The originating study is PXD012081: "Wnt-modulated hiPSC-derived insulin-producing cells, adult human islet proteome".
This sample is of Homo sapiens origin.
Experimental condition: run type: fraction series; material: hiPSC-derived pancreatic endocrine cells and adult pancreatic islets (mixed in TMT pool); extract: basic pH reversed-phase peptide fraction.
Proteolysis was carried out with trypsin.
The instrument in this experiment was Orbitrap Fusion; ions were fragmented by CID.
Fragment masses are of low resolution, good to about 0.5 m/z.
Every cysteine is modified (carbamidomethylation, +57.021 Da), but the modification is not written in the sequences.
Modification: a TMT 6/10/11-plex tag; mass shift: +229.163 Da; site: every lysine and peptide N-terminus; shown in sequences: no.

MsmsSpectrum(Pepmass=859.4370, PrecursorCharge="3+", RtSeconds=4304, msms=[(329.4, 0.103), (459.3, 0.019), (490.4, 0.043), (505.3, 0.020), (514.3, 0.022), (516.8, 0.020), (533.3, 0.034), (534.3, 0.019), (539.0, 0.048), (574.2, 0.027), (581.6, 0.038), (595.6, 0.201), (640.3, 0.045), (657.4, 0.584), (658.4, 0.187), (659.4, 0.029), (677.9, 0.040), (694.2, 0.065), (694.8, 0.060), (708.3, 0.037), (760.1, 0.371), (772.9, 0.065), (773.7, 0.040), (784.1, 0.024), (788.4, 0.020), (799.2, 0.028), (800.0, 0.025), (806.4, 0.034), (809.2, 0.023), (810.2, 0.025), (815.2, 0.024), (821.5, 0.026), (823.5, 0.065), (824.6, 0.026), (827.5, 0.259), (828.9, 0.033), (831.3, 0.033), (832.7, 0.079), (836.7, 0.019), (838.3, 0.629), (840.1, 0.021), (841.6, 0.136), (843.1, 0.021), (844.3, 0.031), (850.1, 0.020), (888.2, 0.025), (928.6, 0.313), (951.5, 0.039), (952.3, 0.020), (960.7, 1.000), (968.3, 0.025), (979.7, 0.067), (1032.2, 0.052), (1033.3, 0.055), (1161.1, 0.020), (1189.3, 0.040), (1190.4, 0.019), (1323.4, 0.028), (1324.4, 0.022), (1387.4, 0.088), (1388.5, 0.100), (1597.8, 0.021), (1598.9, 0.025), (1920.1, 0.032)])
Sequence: RVGDPPQPLPEEPM[Oxidation]EVQGAER (90%)
Modified residues: oxidation on M14
Calculated monoisotopic mass: 2575.2903 Da
Matched intensity: 47%
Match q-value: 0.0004
Taxon: Homo sapiens
Annotation: 788.4: y7, 1387.4: y12, 694.2: y12++, 1597.8: y14, 799.2: y14++, 960.7: y17++, 657.4: b4, 329.4: b4++, 490.4: b7++, 539.0: b8++, 595.6: b9++, 708.3: b11++, 772.9: b12++, 821.5: b13++, 640.3: b4-NH3, 514.3: a3, 823.5: a6, 658.4: b4 iso1, 1598.9: y14 iso1